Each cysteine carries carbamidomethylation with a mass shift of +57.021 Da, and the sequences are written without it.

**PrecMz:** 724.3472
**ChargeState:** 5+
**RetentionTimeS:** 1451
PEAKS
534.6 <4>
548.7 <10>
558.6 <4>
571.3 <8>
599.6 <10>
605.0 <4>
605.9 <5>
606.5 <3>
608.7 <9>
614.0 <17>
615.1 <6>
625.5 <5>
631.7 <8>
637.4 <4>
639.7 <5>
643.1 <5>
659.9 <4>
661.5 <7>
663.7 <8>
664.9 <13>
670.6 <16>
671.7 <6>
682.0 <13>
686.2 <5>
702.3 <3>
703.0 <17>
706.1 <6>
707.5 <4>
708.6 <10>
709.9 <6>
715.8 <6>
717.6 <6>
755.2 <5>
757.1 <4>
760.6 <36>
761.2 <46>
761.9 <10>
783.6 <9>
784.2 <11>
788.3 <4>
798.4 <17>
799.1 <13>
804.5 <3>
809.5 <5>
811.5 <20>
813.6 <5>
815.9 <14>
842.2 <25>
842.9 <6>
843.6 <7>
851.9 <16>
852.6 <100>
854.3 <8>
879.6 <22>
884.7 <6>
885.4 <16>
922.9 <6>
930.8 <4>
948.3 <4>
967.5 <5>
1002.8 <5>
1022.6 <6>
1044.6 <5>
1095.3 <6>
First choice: not identified

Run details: Organism(s): Homo sapiens. Sample details: strain: HEK293T; material: Flag-immunopurified G6PD from cells; genotype: G6PD site-specific acetyl-lysine K89; extract: in-gel trypsin digest of G6PD band. enzyme=trypsin. Recorded with CID fragmentation (instrument: LTQ Orbitrap). MS2 resolution: low (0.5 m/z tolerance).